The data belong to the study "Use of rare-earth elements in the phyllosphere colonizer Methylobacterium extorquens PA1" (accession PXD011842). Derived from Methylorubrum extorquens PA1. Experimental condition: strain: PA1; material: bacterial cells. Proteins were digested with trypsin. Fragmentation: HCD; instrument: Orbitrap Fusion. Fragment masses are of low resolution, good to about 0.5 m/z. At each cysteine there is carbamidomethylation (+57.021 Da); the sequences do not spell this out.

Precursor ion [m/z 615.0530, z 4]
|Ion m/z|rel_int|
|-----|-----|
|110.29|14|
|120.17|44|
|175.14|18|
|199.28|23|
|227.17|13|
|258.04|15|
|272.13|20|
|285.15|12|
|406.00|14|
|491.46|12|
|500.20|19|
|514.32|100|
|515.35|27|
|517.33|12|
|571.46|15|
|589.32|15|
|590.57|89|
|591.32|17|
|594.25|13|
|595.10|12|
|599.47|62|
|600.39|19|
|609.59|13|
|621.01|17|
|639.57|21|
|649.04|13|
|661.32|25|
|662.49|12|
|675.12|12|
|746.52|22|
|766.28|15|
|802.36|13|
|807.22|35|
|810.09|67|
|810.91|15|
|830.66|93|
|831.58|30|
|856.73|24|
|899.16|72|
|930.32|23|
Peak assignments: 120.17 imm F; 175.14 y1; 272.13 b2; 500.20 b4; 514.32 y4; 515.35 y4 M+1; 599.47 b5 or b15^3; 661.32 y5; 662.49 y5 M+1; 746.52 b6; 766.28 b12^2; 802.36 b13^2; 807.22 y13^2; 830.66 b14^2; 856.73 y14^2; 899.16 b15^2; 930.32 y15^2
Possible peptides:
  RDPMVFVDNDRWAGHFPLER	almost certain
Modified residues: none
Formula: C110H161N33O30S
Monoisotopic mass: 2456.1808 Da
Explained intensity: 56%
Backbone bonds with an ion: 11 of 19
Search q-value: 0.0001
Source protein: Alpha-1,4-glucan:maltose-1-phosphate maltosyltransferase (glgE, A0A1S1P9N9)
Neutral mass: 2456.183 Da